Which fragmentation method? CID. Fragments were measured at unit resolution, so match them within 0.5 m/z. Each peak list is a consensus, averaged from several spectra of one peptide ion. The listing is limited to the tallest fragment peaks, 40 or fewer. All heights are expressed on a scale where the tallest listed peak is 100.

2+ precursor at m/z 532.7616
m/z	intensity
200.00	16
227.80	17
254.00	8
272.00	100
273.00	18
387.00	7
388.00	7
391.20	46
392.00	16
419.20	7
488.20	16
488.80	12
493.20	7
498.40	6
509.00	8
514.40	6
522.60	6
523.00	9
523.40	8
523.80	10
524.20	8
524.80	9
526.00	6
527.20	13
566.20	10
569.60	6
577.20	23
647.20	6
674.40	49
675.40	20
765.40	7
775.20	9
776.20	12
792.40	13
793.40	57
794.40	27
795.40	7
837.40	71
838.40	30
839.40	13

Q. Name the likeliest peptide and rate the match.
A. NLYWTDPR, almost certain

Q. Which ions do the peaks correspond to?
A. 272.00 is y2, 387.00 is y3, 488.20 is y4, 674.40 is y5, 837.40 is y6, 419.20 is y6(2+), 391.20 is b3, 577.20 is b4, 793.40 is b6, 254.00 is y2-18, 775.20 is b6-18, 776.20 is b6-17, 200.00 is a2, 765.40 is a6, 523.80 is precursor-18(2+), 675.40 is y5 M+1, 794.40 is b6 M+1, 838.40 is y6 M+1

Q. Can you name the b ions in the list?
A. b3, b4 and b6.

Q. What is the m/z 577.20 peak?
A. The signal at m/z 577.20 corresponds to b4, namely the first 4 residues (NLYW), charge 1+.

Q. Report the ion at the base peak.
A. m/z 272.00 represents y2, namely the last 2 residues (PR), charge 1+.

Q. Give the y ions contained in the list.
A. y2, y3, y4, y5 and y6.